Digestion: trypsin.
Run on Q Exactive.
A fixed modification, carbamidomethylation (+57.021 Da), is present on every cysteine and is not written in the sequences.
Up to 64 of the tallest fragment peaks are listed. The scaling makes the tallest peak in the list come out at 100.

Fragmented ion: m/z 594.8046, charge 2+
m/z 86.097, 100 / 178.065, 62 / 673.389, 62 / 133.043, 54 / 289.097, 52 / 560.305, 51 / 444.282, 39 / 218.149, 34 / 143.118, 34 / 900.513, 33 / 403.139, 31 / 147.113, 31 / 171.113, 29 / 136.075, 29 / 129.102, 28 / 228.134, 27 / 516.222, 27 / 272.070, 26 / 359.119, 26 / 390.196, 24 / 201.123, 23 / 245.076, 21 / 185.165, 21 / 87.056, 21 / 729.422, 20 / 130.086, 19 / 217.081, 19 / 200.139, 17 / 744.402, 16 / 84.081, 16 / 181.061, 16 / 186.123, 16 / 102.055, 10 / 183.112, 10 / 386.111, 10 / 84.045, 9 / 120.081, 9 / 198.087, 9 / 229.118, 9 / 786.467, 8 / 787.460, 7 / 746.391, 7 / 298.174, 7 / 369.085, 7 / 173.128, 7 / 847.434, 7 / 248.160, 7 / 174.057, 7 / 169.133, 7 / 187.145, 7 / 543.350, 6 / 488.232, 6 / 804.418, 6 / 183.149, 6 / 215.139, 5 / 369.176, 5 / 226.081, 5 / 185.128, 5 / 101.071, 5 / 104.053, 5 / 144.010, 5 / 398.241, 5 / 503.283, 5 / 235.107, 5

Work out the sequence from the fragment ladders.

The 2+ precursor at m/z 594.8046 corresponds to a neutral mass of 1187.595 Da.

y ions: C-terminus first, starting mass water plus a proton (19.018):
y1 147.113: +128.095 = K
y2 218.149: +71.036 = A
y4 390.196: +172.047 = tentatively D + G, order unknown
y5 503.283: +113.087 = L/I
y6 560.305: +57.022 = G
y7 673.389: +113.084 = L/I
y8 786.467: +113.078 = L/I
y9 900.513: +114.046 = N
Subtracting the last y ion from MH+: 288.09 = tentatively C(+57.02) + Q, order unknown

From the N-terminus, the b series, with one proton (1.007) as its origin:
b2 289.097: +288.090 = tentatively C(+57.02) + Q, order unknown
b3 403.139: +114.042 = N
b4 516.222: +113.083 = L/I

From these steps alone: {288.090}NLLGL{172.047}AK. L = Leu or Ile.

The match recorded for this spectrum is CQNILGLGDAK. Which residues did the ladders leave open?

288.090 Da is C[+57.0215]Q, whose residues add up to 288.089.
172.047 Da is GD, whose residues add up to 172.048.
Peptide mass: 1187.597 Da (calculated).

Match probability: 99%
Peaks accounted for: immonium Q-NH3 at 84.045 | immonium K-NH3 at 84.081 | immonium L/I at 86.097 | immonium N at 87.056 | immonium Q at 101.071 | y(1)-H2O at 129.102 | y(1)-NH3 at 130.086 | a(1) at 133.043 | internal LG-CO at 143.118 | y(1) at 147.113 | internal LG at 171.113 | y(2)-H2O at 200.139 | y(2)-NH3 at 201.123 | y(2) at 218.149 | internal NI at 228.134 | b(2)-NH3 at 272.070 | b(2) at 289.097 | b(3)-NH3 at 386.111 | y(4) at 390.196 | internal NILG at 398.241 | b(3) at 403.139 | y(5) at 503.283 | b(4) at 516.222 | y(6) at 560.305 | y(7) at 673.389 | y(8) at 786.467 | y(9) at 900.513